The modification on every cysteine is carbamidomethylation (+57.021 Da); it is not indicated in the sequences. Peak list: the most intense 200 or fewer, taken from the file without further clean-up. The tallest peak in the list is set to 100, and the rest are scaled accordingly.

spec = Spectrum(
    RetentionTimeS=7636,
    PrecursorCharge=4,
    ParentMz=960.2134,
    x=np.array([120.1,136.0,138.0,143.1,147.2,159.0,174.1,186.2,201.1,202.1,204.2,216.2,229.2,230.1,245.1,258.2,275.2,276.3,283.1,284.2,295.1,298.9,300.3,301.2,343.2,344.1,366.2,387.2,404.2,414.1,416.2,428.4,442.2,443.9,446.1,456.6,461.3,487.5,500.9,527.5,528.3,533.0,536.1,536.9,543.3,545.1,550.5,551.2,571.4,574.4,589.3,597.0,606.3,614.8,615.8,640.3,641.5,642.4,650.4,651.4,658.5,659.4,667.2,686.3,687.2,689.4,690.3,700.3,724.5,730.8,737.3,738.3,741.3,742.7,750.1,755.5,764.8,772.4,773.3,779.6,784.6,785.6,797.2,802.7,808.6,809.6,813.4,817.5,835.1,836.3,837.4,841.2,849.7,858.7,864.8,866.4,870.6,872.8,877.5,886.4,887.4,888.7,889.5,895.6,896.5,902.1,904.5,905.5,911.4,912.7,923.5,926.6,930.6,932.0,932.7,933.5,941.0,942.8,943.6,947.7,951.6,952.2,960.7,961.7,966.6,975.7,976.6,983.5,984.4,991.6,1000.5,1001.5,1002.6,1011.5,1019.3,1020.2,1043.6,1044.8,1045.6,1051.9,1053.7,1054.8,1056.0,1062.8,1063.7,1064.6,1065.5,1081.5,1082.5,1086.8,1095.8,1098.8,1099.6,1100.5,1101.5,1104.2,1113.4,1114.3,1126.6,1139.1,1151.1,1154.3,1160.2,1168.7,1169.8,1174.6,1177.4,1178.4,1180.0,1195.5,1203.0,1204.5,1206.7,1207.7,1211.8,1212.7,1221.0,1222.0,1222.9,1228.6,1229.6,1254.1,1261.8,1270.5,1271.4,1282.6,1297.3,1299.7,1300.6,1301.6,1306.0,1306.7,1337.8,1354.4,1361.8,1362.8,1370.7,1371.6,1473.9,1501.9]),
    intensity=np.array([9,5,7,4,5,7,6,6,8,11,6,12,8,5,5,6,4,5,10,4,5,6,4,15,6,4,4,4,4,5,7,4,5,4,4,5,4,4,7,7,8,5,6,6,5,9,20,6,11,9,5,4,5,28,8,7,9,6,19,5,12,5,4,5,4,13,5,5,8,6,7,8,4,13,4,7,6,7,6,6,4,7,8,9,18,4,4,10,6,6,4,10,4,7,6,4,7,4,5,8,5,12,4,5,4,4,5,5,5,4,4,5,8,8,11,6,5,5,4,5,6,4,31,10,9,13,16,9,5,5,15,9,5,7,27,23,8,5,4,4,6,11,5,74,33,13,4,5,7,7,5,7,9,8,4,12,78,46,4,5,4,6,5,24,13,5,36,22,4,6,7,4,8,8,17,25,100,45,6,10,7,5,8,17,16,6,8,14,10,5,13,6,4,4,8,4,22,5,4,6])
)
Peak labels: 120.1 (imm. F) | 147.2 (y1) | 202.1 (b2) | 275.2 (y2) | 283.1 (b3-H2O) | 301.2 (b3) | 416.2 (b4) | 461.3 (y3) | 545.1 (b5) | 550.5 (b10 2+) | 574.4 (y4) | 658.5 (b6) | 659.4 (b6 M+1) | 689.4 (y5) | 690.3 (y5 M+1) | 742.7 (y18 3+) | 772.4 (b7) | 817.5 (y6) | 886.4 (b8) | 887.4 (b8 M+1) | 888.7 (y13 2+) | 930.6 (y7) | 975.7 (y15 2+) | 983.5 (b9-NH3) | 984.4 (b9-NH3 M+1) | 1000.5 (b9) | 1001.5 (b9 M+1) | 1019.3 (y16 2+) | 1043.6 (y8) | 1044.8 (y8 M+1) | 1062.8 (y17 2+) | 1099.6 (b10) | 1100.5 (b10 M+1) | 1104.2 (y18-H2O 2+) | 1113.4 (y18 2+) | 1177.4 (y19 2+) | 1206.7 (y9) | 1221.0 (y20 2+) | 1228.6 (b11) | 1229.6 (b11 M+1) | 1270.5 (y21 2+) | 1299.7 (b12) | 1300.6 (b12 M+1) | 1306.0 (y22 2+) | 1337.8 (y10)
Call: NSVDELNNNVEAVSQTSSSSFQYMYLLKDLWQK
Confidence: 99%
Also possible: none found
Mods: none | Elemental formula: C168H257N43O58S | Mass error: +1.1 ppm | Matched intensity: 37% | From protein: Fibrinogen beta chain (FGB, P02675) | Position in protein: 125-157 | Organism: Homo sapiens | Precursor neutral mass: 3836.824 Da

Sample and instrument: Sample organism: Homo sapiens. Recorded for this sample: material: neuron-derived exosomes from blood plasma; clinical group: Parkinson disease; extract: L1CAM immunocapture, S-trap tryptic digest. Proteins were digested with trypsin. Precursors were fragmented using HCD; instrument: Orbitrap Fusion. Fragment masses are of low resolution, good to about 0.5 m/z.